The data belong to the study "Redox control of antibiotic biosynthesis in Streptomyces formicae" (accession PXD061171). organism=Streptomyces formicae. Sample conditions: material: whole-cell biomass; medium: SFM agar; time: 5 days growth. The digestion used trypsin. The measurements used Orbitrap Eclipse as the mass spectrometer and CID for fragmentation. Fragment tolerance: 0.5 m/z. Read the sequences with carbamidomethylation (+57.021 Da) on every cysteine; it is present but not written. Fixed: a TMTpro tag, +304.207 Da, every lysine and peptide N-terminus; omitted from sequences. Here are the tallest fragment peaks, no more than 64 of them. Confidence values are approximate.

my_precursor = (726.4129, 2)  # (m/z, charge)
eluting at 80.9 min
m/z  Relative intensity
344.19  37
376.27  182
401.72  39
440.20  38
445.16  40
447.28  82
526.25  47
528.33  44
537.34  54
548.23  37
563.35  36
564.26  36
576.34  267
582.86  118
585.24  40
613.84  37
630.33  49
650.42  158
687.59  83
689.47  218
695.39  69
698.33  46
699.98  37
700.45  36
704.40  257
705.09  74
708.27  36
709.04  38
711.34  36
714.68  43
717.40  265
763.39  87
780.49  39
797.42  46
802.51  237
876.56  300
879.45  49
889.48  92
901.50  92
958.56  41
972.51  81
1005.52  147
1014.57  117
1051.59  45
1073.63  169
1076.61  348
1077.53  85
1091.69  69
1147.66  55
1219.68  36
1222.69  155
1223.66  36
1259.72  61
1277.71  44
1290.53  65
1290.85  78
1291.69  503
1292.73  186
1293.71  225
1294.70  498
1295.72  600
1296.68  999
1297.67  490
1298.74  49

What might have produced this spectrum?
- AAELLSTTWR: 99%

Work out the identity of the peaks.
m/z 563.35: y4+
m/z 650.42: y5+
m/z 763.39: y6+
m/z 876.56: y7+
m/z 1005.52: y8+
m/z 1076.61: y9+
m/z 376.27: b1+
m/z 447.28: b2+
m/z 576.34: b3+
m/z 689.47: b4+
m/z 802.51: b5+
m/z 889.48: b6+
m/z 1091.69: b8+
m/z 1277.71: b9+
m/z 344.19: y2-NH3+
m/z 445.16: y3-NH3+
m/z 972.51: b7-H2O+
m/z 1073.63: b8-H2O+
m/z 1259.72: b9-H2O+
m/z 717.40: precursor-H2O++
m/z 1077.53: y9+ isotope